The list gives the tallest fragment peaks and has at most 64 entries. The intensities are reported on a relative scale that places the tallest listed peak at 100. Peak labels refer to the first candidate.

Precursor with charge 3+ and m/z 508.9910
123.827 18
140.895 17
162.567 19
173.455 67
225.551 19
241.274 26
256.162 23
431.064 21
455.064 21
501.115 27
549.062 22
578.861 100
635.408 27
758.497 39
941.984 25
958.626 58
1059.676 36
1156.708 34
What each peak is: 758.497: y6, 958.626: y8 +SI, 1059.676: y9 +T, 1156.708: y10 +P, 578.861: y10^2+, 635.408: y11^2+ +L, 256.162: b3 +AAI
Putative peptide: AAILPTSIFLTNK[Label:2H(4)]K[Label:2H(4)] (85%) or something unlisted (15%)
Elemental formula: C71H113[2H]8N17O19
Backbone bonds with an ion: 5 of 13
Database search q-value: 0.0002
From protein: Protein arginine N-methyltransferase 5 (PRMT5, O14744)
Location: 228-241
Organism: Homo sapiens
Residues whose order the peaks leave open: A1-I3, S7-I8, F9-K14

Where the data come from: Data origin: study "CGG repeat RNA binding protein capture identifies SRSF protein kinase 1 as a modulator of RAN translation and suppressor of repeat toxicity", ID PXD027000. Sample organism: Homo sapiens. Recorded for this sample: strain: HEK293T; material: cells; extract: FLAG pull-down of PP7-tagged RNA. The peptides come from proteins digested with trypsin. The peptide ions were fragmented by HCD; the mass spectrometer was Orbitrap Fusion.